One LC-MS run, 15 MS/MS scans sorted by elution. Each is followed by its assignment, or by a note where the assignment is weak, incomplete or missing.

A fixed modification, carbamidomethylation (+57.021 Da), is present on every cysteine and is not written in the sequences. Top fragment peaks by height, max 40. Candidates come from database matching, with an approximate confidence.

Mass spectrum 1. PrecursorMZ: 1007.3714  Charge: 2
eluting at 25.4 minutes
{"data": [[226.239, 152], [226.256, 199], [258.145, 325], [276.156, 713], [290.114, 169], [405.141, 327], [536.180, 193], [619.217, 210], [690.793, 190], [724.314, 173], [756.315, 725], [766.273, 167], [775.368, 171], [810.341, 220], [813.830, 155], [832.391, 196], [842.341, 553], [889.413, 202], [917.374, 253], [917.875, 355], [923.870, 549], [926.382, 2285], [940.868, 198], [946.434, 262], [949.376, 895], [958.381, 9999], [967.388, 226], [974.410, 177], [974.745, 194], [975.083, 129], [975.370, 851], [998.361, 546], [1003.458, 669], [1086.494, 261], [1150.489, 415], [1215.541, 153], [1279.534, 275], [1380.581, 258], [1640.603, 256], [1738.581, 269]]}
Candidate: S[+79.9663]YGDMTEM[+15.9949]GGGGGGGGRDEK (very strong, 99%)
Formula: C74H117N24O36PS2 | Matched intensity: 78% | Cleavages seen: 13 of 19
Interpreted peaks:
p-H3PO4^2+: 958.381
p-CH4SO^2+: 975.370
y16^2+: 756.315
y2: 276.156
y12: 1003.458
y18^2+: 842.341
y19^2+: 923.870
p-H2O^2+: 998.361
y13: 1150.489
b4-H3PO4: 405.141
y2-H2O: 258.145
y14: 1279.534
b18: 1738.581
y11: 946.434
y13-CH4SO: 1086.494
y15: 1380.581
b18-H3PO4: 1640.603
y18-CH4SO^2+: 810.341
y10: 889.413
y9: 832.391
b5-H3PO4: 536.180
y15^2+: 690.793
y16-CH4SO^2+: 724.314
y8: 775.368
b3-H3PO4: 290.114
b7-H3PO4: 766.273
y17^2+: 813.830
y14-CH4SO: 1215.541

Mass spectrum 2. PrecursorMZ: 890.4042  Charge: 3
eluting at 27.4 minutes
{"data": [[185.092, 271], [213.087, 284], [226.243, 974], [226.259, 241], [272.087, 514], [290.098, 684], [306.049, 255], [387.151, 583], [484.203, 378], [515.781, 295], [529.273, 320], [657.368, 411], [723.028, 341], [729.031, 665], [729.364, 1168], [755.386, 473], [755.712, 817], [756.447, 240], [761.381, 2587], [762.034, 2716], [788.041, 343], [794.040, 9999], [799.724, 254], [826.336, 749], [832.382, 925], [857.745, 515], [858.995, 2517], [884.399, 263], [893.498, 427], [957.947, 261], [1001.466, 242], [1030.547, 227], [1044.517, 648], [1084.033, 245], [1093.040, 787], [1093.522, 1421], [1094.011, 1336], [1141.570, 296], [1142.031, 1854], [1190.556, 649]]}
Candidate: SSDPPPSSS[+79.9663]SSSSGNVVHHVKPAGER (very weak, 20%) / SSDPPPSSSSSSS[+79.9663]GNVVHHVKPAGER (very weak, 15%) / SSDPPPSSSS[+79.9663]SSSGNVVHHVKPAGER (very weak, 15%) / SSDPPPSSSSSS[+79.9663]SGNVVHHVKPAGER (very weak, 15%)
Interpreted peaks, taking the likeliest candidate:
y23^3+: 794.040
y22^2+: 1142.031
y24^3+: 832.382
y22-H3PO4^2+: 1093.040
b3: 290.098
y23^2+: 1190.556
y21-H3PO4^2+: 1044.517
b4: 387.151
p-H3PO4^3+: 857.745
b3-H2O: 272.087
y8: 893.498
y6: 657.368
b5: 484.203
y5: 529.273
y23-H3PO4^2+: 1141.570
y9^2+: 515.781
p-H2O^3+: 884.399
y18^2+: 957.947
y19^2+: 1001.466
y9: 1030.547

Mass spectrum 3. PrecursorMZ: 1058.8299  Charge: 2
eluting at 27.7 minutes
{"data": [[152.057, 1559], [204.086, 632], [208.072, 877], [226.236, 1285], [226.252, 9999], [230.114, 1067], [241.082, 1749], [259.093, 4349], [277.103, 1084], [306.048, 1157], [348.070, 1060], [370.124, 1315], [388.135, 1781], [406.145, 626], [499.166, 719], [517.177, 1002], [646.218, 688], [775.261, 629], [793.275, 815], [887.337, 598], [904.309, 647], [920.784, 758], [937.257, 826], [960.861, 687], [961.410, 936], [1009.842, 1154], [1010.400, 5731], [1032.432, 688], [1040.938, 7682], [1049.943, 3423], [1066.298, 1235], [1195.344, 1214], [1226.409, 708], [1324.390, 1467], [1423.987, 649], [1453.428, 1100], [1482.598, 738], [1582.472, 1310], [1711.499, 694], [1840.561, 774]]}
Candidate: SKES[+79.9663]S[+79.9663]EEEEEEEEEEE (moderate, 65%) / S[+79.9663]KESS[+79.9663]EEEEEEEEEEE (very weak, 20%) / S[+79.9663]KES[+79.9663]SEEEEEEEEEEE (very weak, 15%)
Species: Arabidopsis thaliana
Interpreted peaks, taking the likeliest candidate:
y2-H2O: 259.093
y3-H2O: 388.135
b10: 1324.390
b12: 1582.472
b8: 1066.298
b9: 1195.344
p-H3PO4^2+: 1009.842
b11: 1453.428
y2: 277.103
y4-H2O: 517.177
b7: 937.257
y6: 793.275
b14: 1840.561
b14^2+: 920.784
b10-H3PO4: 1226.409
b13: 1711.499
y5-H2O: 646.218
y7-H2O: 904.309
y6-H2O: 775.261
y3: 406.145

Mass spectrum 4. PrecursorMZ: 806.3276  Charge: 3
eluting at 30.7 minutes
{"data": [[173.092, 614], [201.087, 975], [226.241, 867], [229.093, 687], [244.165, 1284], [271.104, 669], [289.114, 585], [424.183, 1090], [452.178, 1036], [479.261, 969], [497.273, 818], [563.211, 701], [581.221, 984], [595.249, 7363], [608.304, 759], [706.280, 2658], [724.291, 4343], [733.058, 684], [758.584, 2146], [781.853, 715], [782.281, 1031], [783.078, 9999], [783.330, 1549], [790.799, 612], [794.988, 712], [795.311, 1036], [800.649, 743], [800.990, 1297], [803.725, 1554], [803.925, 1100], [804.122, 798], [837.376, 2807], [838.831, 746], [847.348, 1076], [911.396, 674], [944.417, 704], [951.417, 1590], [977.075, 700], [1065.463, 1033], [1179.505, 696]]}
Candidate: SGSGYENSNNNNNNNIEPSS[+79.9663]PK (strong, 85%) / SGSGYENSNNNNNNNIEPS[+79.9663]SPK (very weak, 15%)
Formula: C92H142N31O44P | Matched intensity: 50% | Cleavages seen: 10 of 21
Interpreted peaks, taking the likeliest candidate:
y5: 595.249
y6: 724.291
y7: 837.376
y6-H2O: 706.280
y8: 951.417
p-NH3^3+ M+1: 800.990
y2: 244.165
a5: 424.183
b5: 452.178
y9: 1065.463
b6: 581.221
y5-H3PO4: 497.273
p-NH3^3+: 800.649
b6-H2O: 563.211
y10: 1179.505
int. NN: 229.093
b4-H2O: 271.104
b4: 289.114

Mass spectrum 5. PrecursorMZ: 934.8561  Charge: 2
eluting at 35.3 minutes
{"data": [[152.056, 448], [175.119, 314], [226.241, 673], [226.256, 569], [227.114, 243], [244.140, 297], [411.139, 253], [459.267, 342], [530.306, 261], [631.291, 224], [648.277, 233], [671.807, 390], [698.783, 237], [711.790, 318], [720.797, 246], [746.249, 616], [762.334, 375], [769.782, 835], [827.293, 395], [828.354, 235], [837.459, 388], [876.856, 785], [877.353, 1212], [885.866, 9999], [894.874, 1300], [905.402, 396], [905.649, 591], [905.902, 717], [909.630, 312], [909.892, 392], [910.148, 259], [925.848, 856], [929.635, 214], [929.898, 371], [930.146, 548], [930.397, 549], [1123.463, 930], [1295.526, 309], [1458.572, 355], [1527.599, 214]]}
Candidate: SRS[+79.9663]YGDMTEMGGGGGGGGR (strong, 90%)
Formula: C68H110N25O31PS2 | Matched intensity: 53% | Cleavages seen: 6 of 18
Interpreted peaks:
p-H3PO4^2+: 885.866
y13: 1123.463
p-H2O^2+: 925.848
b6: 746.249
y10: 762.334
y16: 1458.572
y1: 175.119
b2: 244.140
b3: 411.139
b2-NH3: 227.114
b6-H3PO4: 648.277
y9: 631.291
y17-H3PO4: 1527.599

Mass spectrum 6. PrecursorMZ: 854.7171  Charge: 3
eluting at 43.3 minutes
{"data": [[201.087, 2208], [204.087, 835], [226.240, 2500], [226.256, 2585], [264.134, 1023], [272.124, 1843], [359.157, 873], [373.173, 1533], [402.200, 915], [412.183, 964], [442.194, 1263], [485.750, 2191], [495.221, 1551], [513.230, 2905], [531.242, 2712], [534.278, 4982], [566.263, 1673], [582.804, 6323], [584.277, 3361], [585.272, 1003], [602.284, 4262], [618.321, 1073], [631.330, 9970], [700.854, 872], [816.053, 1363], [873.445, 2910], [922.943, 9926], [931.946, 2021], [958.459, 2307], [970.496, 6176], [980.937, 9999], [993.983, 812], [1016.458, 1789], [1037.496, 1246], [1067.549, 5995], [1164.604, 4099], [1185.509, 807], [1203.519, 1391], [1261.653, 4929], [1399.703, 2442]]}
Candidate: AEATSAAPSSSS[+79.9663]SSPPPPPSASGPTTR (very weak, 20%) / AEATSAAPSS[+79.9663]SSSSPPPPPSASGPTTR (very weak, 20%) / AEATSAAPSSS[+79.9663]SSSPPPPPSASGPTTR (very weak, 20%) / AEATSAAPSSSSSS[+79.9663]PPPPPSASGPTTR (very weak, 10%)
Interpreted peaks, taking the likeliest candidate:
y20^2+: 980.937
y13^2+: 631.330
y12^2+: 582.804
y10: 970.496
y11: 1067.549
y11^2+: 534.278
y13: 1261.653
b7: 602.284
y12: 1164.604
y9: 873.445
b6-H2O: 513.230
b6: 531.242
b2: 201.087
y10^2+: 485.750
y20-H3PO4^2+: 931.946
b3: 272.124
y21^2+: 1016.458
b4: 373.173
b14-H3PO4: 1203.519
b5-H2O: 442.194
y6: 618.321
int. PSSS: 359.157

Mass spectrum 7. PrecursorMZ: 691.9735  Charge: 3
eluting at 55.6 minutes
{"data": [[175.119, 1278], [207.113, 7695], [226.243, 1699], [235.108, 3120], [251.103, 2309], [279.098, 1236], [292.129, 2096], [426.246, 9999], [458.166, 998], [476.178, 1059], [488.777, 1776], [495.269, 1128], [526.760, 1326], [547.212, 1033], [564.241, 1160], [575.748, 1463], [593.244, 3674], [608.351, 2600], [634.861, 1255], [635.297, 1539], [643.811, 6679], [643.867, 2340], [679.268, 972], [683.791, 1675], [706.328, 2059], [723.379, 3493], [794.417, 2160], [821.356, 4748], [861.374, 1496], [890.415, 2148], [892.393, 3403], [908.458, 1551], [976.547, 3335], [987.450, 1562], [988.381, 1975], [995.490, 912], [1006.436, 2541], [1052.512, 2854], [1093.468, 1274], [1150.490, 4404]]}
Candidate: LGGGGGVSSGGGSGVGSGSS[+79.9663]NMLR (very weak, 25%) / LGGGGGVSSGGGSGVGSGS[+79.9663]SNMLR (very weak, 25%) / LGGGGGVSSGGGSGVGS[+79.9663]GSSNMLR (very weak, 10%)
Interpreted peaks, taking the likeliest candidate:
y9-H3PO4: 890.415
y9: 988.381
b14: 987.450
y1: 175.119
y11-NH3^2+: 564.241

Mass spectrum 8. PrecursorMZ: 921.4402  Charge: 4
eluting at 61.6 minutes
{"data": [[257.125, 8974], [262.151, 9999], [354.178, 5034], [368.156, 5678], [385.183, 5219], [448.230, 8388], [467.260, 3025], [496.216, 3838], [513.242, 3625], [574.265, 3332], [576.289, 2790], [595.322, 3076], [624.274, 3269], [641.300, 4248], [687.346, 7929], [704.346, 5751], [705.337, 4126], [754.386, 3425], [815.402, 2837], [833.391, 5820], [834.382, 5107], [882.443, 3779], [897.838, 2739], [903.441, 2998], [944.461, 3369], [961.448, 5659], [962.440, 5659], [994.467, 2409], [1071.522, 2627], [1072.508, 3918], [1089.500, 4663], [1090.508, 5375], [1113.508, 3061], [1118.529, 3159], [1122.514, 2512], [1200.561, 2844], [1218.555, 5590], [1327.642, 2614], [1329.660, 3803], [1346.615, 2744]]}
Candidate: GYPQQIQQQQQLQQQQQQQQQQQEQQWSR with an M+1 precursor (strong, 90%)
Formula: C153H237N53O54 | Matched intensity: 50% | Cleavages seen: 12 of 28
Interpreted peaks:
y2: 262.151
y3: 448.230
b6: 687.346
y6: 833.391
y5: 704.346
y7: 961.448
y8 M+1: 1090.508
int. QQQ: 385.183
int. PQQ: 354.178
y8: 1089.500
int. QQQQ: 513.242
b5: 574.265
int. PQQIQ: 595.322
int. PQQI: 467.260
b7: 815.402
y4: 576.289
b9: 1071.522
b11: 1327.642

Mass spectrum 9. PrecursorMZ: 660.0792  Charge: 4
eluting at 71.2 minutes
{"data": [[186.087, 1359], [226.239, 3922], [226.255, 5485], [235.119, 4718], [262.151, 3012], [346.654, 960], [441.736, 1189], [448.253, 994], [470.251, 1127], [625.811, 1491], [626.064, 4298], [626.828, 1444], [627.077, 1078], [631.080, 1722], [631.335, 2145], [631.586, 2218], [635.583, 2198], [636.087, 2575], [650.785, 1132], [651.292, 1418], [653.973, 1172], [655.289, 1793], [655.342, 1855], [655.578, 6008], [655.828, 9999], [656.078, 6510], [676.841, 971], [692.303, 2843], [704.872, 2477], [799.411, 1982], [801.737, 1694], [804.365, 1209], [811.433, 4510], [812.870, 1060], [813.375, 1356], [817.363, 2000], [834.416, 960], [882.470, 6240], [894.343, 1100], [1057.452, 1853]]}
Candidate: HPGVLKDDVTS[+79.9663]PGGTTIAGVHELEK (weak, 45%) / HPGVLKDDVT[+79.9663]SPGGTTIAGVHELEK (very weak, 10%) / HPGVLKDDVT[+79.9663]SPGGTTIAGVHEIEK (very weak, 10%)
Interpreted peaks, taking the likeliest candidate:
p-NH3^4+: 655.828
p-NH3^4+ M+1: 656.078
y8: 882.470
p-H2O^4+: 655.578
b2: 235.119
y7: 811.433
y24^4+ M+1: 626.064
y14^2+: 704.872
p-H3PO4^4+: 635.583
y5: 655.342
b12-NH3^2+: 655.289
y23^3+: 801.737
y24^4+: 625.811
b16-NH3^2+: 813.375
y8^2+: 441.736
y14^3+: 470.251
b16-H2O^2+: 812.870

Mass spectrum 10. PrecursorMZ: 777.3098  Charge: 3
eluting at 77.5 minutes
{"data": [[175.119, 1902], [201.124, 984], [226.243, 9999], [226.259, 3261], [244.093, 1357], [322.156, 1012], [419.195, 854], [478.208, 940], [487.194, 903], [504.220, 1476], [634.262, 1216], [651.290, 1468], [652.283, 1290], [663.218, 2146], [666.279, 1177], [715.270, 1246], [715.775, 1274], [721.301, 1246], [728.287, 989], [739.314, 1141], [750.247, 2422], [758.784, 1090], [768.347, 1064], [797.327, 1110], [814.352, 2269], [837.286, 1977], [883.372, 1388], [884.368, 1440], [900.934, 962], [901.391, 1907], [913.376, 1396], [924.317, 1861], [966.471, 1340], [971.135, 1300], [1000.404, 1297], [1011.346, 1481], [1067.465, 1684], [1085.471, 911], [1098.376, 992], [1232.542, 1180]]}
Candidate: FGGNQFYSPSFSSSSSSSS[+79.9663]M[+15.9949]R (weak, 55%) / FGGNQFYSPSFSSSSSSS[+79.9663]SM[+15.9949]R (weak, 40%)
Species: Arabidopsis thaliana
Interpreted peaks, taking the likeliest candidate:
y6: 750.247
b7: 814.352
y5: 663.218
y7: 837.286
b8: 901.391
y1: 175.119
y8: 924.317
b10-H2O: 1067.465
y9: 1011.346
b5: 504.220
b6: 651.290
b8-NH3: 884.368
y9-H3PO4: 913.376
b8-H2O: 883.372
y10-H3PO4: 1000.404
y6-H3PO4: 652.283
y13^2+ M+1: 715.775
y13^2+: 715.270
b6-NH3: 634.262
b11: 1232.542
y13-H3PO4^2+: 666.279
y7-H3PO4: 739.314
b7-NH3: 797.327
y14^2+: 758.784
y2: 322.156
y10: 1098.376
y20^3+: 728.287
y4-H3PO4: 478.208
b10: 1085.471
b5-NH3: 487.194
int. SPSF: 419.195

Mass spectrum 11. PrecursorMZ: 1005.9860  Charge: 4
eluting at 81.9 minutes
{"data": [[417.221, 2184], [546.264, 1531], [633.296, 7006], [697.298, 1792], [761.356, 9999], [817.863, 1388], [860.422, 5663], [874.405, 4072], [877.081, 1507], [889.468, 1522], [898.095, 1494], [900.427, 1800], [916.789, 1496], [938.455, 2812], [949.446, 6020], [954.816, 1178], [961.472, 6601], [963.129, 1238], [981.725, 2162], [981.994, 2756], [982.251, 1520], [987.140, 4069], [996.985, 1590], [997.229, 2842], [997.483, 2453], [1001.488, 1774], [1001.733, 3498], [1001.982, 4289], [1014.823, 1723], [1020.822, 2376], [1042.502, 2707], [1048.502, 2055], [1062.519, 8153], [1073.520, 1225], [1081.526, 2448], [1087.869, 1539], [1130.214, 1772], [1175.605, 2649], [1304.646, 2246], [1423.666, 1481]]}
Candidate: RDPSRAS[+79.9663]LGNEEELIKPPESATSTAELTTVQSENQR (weak, 50%) / RDPS[+79.9663]RASLGNEEELIKPPESATSTAELTTVQSENQR (weak, 40%)
Interpreted peaks, taking the likeliest candidate:
y6: 761.356
y9: 1062.519
y5: 633.296
y8: 961.472
b26^3+: 949.446
y7: 860.422
p-NH3^4+ M+1: 1001.982
b15^2+: 874.405
b27^3+: 987.140
p-NH3^4+: 1001.733
b16^2+: 938.455
y10: 1175.605
b28^3+: 1020.822
y11: 1304.646
y3: 417.221
p-H2O^4+: 1001.488
b31^3+: 1130.214
y4: 546.264
b16-H3PO4^2+: 889.468
b26^2+: 1423.666
b14^2+: 817.863
y20^2+: 1073.520

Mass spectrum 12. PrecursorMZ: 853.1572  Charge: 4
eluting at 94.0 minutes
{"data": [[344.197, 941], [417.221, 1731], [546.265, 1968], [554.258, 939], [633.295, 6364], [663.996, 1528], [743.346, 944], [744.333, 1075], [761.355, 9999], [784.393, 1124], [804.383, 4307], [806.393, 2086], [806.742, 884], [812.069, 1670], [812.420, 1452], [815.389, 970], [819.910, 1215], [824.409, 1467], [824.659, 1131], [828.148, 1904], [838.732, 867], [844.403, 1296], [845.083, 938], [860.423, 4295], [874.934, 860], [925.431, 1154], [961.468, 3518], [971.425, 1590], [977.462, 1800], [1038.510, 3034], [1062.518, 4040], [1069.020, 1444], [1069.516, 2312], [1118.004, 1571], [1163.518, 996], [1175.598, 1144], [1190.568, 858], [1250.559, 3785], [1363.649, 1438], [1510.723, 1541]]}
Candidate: AS[+79.9663]LGNEEELIKPPESATSTAELTTVQSENQR (strong, 85%)
Formula: C138H230N39O59P | Matched intensity: 58% | Cleavages seen: 8 of 30
Interpreted peaks:
y6: 761.355
y5: 633.295
y7: 860.423
y9: 1062.518
y8: 961.468
b10-H3PO4: 1038.510
b21-H3PO4^2+ M+1: 1069.516
y4: 546.265
y3: 417.221
b21^2+: 1118.004
b16-H3PO4^2+: 824.409
b21-H3PO4^2+: 1069.020
b9-H3PO4: 925.431
y10: 1175.598
y6-NH3: 744.333
y6-H2O: 743.346
b6-H3PO4: 554.258
b17-H3PO4^2+: 874.934

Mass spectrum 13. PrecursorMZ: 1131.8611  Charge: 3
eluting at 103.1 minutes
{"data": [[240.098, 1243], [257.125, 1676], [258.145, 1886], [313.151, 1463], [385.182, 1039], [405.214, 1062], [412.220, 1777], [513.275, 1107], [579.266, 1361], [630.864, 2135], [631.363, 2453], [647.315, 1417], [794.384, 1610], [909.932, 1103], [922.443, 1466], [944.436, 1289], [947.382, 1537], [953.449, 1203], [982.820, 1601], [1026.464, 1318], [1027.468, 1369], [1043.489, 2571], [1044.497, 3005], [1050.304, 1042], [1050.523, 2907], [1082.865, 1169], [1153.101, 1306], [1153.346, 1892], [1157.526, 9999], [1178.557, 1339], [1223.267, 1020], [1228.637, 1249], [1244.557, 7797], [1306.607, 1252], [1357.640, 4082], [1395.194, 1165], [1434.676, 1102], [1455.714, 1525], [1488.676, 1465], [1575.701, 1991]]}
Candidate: SAVFNQFQQQQQQQQSMLSPINTSFSS[+79.9663]PK (moderate, 70%) / SAVFNQFQQQQQQQQSMLSPINTSFS[+79.9663]SPK (very weak, 15%) / SAVFNQFQQQQQQQQSMLSPINTS[+79.9663]FSSPK (very weak, 10%)
Species: Arabidopsis thaliana
Interpreted peaks, taking the likeliest candidate:
y10: 1157.526
y11: 1244.557
y12: 1357.640
y14: 1575.701
b3: 258.145
int. SPIN: 412.220
int. QQ: 257.125
b7: 794.384
y8: 947.382
b8: 922.443
y13: 1488.676
b6: 647.315
y10^2+: 579.266
b10: 1178.557
b11: 1306.607
b12: 1434.676
b4: 405.214
int. QQQ: 385.182

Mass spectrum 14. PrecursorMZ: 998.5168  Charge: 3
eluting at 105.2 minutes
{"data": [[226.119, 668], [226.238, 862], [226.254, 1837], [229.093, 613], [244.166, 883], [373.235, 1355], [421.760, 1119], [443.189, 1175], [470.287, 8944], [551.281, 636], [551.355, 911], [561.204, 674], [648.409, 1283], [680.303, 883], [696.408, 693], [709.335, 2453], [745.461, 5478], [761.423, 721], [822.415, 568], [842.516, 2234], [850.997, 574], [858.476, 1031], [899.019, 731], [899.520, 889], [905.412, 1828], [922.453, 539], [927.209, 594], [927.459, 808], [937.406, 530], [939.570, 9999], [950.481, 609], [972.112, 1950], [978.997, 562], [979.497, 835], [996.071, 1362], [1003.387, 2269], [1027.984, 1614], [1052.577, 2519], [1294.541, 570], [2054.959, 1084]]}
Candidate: NNVDPAS[+79.9663]PQPPPPPPIENLPPPPPPLPK (strong, 90%)
Formula: C136H210N33O41P | Matched intensity: 70% | Cleavages seen: 11 of 27
Interpreted peaks:
y9: 939.570
y9^2+: 470.287
y7: 745.461
b9: 1003.387
y8: 842.516
b9-H3PO4: 905.412
y19^2+: 996.071
y7^2+: 373.235
y6: 648.409
b4: 443.189
y8^2+: 421.760
b19: 2054.959
y5: 551.355
y17^2+ M+1: 899.520
y2: 244.166
b7-H3PO4: 680.303
y17^2+: 899.019
int. PAS[+79.9663]PQ: 561.204
int. PQ: 226.119
int. PPIEN: 551.281
b2: 229.093
b12: 1294.541

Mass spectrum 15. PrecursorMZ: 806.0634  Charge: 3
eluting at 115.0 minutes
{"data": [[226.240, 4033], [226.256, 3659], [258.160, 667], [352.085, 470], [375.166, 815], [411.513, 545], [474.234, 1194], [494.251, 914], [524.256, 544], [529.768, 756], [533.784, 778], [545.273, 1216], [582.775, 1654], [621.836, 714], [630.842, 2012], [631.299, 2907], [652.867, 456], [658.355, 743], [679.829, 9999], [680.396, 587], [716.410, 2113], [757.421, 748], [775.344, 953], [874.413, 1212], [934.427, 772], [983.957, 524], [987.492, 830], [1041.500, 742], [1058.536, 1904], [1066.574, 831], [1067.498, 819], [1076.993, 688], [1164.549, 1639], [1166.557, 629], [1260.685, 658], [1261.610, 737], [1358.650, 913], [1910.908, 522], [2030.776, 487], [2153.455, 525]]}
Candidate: VWDPYNVLAPPPPSS[+79.9663]PPLFSR (moderate, 75%) / VWDPYNVLAPPPPS[+79.9663]SPPLFSR (very weak, 15%)
Interpreted peaks, taking the likeliest candidate:
y12^2+: 679.829
y11^2+: 631.299
y6: 716.410
y12-H3PO4^2+: 630.842
b9: 1058.536
y10^2+: 582.775
y10: 1164.549
b7: 874.413
int. PYNV: 474.234
b6: 775.344
y12: 1358.650
y10-H3PO4: 1066.574
b8: 987.492
y9: 1067.498
int. PYN: 375.166
y10-H3PO4^2+: 533.784
int. PYNVLA: 658.355
b9-NH3: 1041.500
y11: 1261.610
a2: 258.160
y12-H3PO4: 1260.685

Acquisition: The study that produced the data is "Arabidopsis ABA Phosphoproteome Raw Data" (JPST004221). This one is from Arabidopsis thaliana. Phosphopeptides enriched by HAMMOC (hydroxy acid-modified metal oxide chromatography); label-free quantification by data-dependent acquisition on a Q Exactive. Experimental condition: strain: Col-0; genotype: wild type; material: shoot; treatment: abscisic acid (ABA); dose: 50 µM; time: 90 min; extract: phosphopeptide enrichment (HAMMOC). The proteins underwent trypsin digestion. Fragmentation was carried out by HCD, with Q Exactive as the instrument.